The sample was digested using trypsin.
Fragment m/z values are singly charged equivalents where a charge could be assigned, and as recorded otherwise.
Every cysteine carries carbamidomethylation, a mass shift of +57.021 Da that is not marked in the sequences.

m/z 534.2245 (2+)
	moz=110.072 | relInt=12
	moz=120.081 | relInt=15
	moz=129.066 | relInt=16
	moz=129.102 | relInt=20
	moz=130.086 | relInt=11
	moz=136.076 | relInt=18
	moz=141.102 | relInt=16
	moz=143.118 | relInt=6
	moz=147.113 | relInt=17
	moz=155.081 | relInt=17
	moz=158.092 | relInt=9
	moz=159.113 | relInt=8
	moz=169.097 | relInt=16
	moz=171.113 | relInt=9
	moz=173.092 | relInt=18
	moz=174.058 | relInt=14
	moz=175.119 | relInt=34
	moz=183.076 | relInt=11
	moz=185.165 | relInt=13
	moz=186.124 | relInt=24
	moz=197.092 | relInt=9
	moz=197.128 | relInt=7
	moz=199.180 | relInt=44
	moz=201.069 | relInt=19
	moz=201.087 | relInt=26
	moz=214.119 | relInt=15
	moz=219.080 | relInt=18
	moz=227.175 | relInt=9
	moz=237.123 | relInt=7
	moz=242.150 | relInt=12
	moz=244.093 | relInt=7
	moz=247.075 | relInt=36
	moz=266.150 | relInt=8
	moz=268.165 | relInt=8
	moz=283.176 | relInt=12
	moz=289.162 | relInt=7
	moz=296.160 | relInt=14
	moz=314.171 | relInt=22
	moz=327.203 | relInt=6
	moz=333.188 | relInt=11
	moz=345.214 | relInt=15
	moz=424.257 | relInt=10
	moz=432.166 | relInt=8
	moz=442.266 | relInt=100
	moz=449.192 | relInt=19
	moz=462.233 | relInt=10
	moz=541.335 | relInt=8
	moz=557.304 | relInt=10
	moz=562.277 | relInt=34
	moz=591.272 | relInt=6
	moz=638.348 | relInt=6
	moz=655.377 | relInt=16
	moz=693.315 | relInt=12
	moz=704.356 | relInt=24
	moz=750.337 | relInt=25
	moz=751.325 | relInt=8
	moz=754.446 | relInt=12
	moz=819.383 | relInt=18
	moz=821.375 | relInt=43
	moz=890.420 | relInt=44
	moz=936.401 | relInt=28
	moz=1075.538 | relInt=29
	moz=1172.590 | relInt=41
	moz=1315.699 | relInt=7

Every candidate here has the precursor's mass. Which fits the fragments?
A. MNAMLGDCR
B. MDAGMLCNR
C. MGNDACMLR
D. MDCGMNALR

Choose B, MDAGMLCNR. Matched b and y ion counts: 3 for A, 9 for B, 2 for C and 4 for D.

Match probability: 0.99
Peak annotations:
* 175.119 = y1
* 289.162 = y2
* 449.192 = y3
* 562.277 = y4
* 693.315 = y5
* 750.337 = y6
* 821.375 = y7
* 936.401 = y8
* 247.075 = b2
* 158.092 = y1-NH3
* 432.166 = y3-NH3
* 219.080 = a2
* 244.093 = internal DAG